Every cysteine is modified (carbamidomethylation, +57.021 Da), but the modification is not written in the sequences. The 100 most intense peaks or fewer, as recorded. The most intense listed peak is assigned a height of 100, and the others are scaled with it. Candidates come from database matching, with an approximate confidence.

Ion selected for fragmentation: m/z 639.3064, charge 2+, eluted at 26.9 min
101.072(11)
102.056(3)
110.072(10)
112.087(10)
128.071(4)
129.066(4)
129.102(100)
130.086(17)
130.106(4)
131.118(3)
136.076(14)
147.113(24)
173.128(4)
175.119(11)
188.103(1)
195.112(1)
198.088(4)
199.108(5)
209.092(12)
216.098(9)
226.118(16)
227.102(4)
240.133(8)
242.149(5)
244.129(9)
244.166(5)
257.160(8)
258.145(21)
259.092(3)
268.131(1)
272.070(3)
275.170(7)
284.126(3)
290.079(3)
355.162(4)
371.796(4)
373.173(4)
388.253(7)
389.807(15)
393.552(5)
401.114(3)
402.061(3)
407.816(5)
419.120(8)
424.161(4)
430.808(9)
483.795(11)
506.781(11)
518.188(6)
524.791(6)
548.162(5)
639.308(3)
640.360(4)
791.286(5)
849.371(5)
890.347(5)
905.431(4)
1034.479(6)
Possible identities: {"DKECEEVLQK": 0.99}
Modified residues: only the fixed ones; Elemental formula: C52H88N14O21S; Theoretical neutral mass: 1276.5969 Da; Precursor mass error: +1.0 ppm; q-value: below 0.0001; Precursor neutral mass: 1276.598 Da
Assigned peaks: {"101.072": "imm. Q", "102.056": "imm. E", "129.102": "y1-H2O", "130.086": "y1-NH3", "130.106": "y1-H2O isotope", "147.113": "y1", "226.118": "b2-H2O", "227.102": "b2-NH3", "244.129": "b2", "257.160": "y2-H2O", "258.145": "y2-NH3", "275.170": "y2", "355.162": "b3-H2O", "373.173": "b3", "388.253": "y3", "401.114": "int ECE-H2O", "419.120": "int ECE", "518.188": "int CEEV", "548.162": "int ECEE", "639.308": "parent 2+", "791.286": "b6", "890.347": "b7", "905.431": "y7", "1034.479": "y8"}

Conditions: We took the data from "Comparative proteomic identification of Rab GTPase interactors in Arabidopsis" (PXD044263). The sample material stems from Arabidopsis thaliana. Sample details: strain: Col-0; material: roots; treatment: naphthyl acetic acid; dose: 5 µM; time: 3 days after treatment (17 days growth); medium: 0.3x Murashige and Skoog, 1% sucrose, liquid; extract: anti-GFP co-immunoprecipitation of crosslinked microsomes. For digestion, trypsin was used. Measurements were performed with Q Exactive as the instrument.